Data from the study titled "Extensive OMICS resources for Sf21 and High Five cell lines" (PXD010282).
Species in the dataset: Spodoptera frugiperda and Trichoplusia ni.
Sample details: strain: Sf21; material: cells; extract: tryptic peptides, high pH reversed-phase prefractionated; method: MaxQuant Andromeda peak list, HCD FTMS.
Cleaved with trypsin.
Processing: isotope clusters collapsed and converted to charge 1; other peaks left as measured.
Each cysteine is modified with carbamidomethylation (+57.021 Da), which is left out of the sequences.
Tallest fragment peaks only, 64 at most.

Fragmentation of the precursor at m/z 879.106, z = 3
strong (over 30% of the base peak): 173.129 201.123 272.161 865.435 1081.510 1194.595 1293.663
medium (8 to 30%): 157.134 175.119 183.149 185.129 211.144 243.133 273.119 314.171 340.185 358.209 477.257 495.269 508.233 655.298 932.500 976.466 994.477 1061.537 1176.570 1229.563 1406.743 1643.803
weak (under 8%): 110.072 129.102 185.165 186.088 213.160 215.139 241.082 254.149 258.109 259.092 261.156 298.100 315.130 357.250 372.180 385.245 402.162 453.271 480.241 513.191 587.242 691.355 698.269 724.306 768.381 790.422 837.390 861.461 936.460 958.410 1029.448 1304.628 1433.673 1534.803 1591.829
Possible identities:
1. TVALEESGQEGGAIVLSEPLCHPNK (0.99)
Modified residues: only the fixed ones
Molecular formula: C112H183N31O40S
Monoisotopic mass: 2634.2959 Da
Intensity explained: 84%
What each peak is: 110.07 Imm-H | 129.10 y1-H2O | 157.13 internal-AL-CO | 173.13 a2 | 183.15 internal-PL-CO | 185.13 internal-AL | 185.17 internal-IV-CO | 186.09 internal-GQ | 201.12 b2 | 211.14 internal-PL | 213.16 internal-IV | 215.14 internal-LE-CO | 241.08 internal-EE-H2O | 243.13 internal-LE | 254.15 b3-H2O | 258.11 internal-QE | 259.09 internal-EE | 261.16 y2 | 272.16 b3 | 273.12 internal-SGQ | 314.17 internal-ALE | 315.13 internal-GQE | 340.19 internal-EPL | 357.25 a4 | 358.21 y3 | 385.25 b4 | 402.16 internal-ESGQ | 477.26 y4-H2O | 495.27 y4 | 508.23 internal-PLCH | 655.30 y5 | 768.38 y6 | 865.44 y7 | 976.47 y8-H2O | 994.48 y8 | 1081.51 y9 | 1194.60 y10 | 1229.56 b13 | 1293.66 y11 | 1406.74 y12 | 1534.80 y14 | 1591.83 y15